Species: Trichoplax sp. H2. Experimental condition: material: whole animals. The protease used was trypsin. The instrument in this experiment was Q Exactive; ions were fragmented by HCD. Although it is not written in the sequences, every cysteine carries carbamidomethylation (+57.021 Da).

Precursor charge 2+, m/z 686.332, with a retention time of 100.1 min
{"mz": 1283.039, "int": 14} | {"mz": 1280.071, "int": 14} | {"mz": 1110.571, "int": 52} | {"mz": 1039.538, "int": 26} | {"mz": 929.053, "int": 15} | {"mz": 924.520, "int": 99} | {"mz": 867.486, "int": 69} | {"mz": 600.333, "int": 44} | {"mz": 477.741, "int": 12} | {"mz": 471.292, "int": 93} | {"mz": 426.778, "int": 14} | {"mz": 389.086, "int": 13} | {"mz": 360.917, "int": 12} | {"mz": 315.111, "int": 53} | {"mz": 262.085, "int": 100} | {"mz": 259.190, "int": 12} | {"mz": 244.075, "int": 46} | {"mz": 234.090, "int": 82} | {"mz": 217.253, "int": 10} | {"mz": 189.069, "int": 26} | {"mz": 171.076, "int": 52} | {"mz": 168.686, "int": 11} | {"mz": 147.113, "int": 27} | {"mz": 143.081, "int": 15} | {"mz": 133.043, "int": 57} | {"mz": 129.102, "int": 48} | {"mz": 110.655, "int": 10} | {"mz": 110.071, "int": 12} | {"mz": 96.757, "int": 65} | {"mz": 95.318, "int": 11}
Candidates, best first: {"CTADGPGIEPAGVK": "confident, 99%"}
Formula: C57H94N16O21S
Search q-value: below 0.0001
Protein match: Calponin-homology (CH) domain-containing protein (TRIADDRAFT_62084, B3SCS9)
Residues: 1969-1982
Precursor neutral mass: 1370.649 Da
Peak identities: 262.085 b2 | 924.520 y10 | 471.292 y5 | 234.090 a2 | 867.486 y9 | 133.043 a1 | 315.111 b3-H2O | 1110.571 y12 | 129.102 y1-H2O | 244.075 b2-H2O | 600.333 y6 | 147.113 y1 | 1039.538 y11